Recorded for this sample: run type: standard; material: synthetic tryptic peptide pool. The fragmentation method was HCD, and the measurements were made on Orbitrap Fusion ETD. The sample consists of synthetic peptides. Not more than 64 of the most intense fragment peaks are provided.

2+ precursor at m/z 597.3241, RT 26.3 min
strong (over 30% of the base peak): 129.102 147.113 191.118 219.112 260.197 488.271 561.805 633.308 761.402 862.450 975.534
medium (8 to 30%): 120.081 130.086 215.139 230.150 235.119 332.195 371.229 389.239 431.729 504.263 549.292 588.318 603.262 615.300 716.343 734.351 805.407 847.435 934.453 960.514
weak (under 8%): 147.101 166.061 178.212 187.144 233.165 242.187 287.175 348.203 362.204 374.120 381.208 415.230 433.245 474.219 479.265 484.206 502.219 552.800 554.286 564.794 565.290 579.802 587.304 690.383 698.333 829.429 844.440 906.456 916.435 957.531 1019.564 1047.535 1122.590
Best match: AFLTKEDELK
Confidence in the match: 0.99
Modified residues: none; Formula: C54H88N12O18; Bond coverage: 9 of 9; Precursor neutral mass: 1192.634 Da; Residues whose order the peaks leave open: none
Assignments: 147.113 -> y(1) +K, 260.197 -> y(2) +L, 389.239 -> y(3) +E, 504.263 -> y(4) +D, 633.308 -> y(5) +E, 761.402 -> y(6) +K, 381.208 -> y(6)²⁺, 862.450 -> y(7) +T, 431.729 -> y(7)²⁺, 975.534 -> y(8) +L, 488.271 -> y(8)²⁺, 561.805 -> y(9)²⁺ +F, 219.112 -> b(2) +AF, 332.195 -> b(3) +L, 433.245 -> b(4) +T, 690.383 -> b(6) +KE, 805.407 -> b(7) +D, 934.453 -> b(8) +E, 1047.535 -> b(9) +L, 129.102 -> y(1)-H2O, 130.086 -> y(1)-NH3, 242.187 -> y(2)-H2O, 371.229 -> y(3)-H2O, 615.300 -> y(5)-H2O, 844.440 -> y(7)-H2O, 957.531 -> y(8)-H2O, 479.265 -> y(8)-H2O²⁺, 552.800 -> y(9)-H2O²⁺, 415.230 -> b(4)-H2O, 916.435 -> b(8)-H2O, 191.118 -> a(2), 906.456 -> a(8), 588.318 -> prec-H2O²⁺, 187.144 -> LT-CO internal, 215.139 -> LT internal, 230.150 -> TK internal, 362.204 -> FLT internal, 374.120 -> EDE internal, 474.219 -> TKED internal, 502.219 -> KEDE internal, 120.081 -> F immonium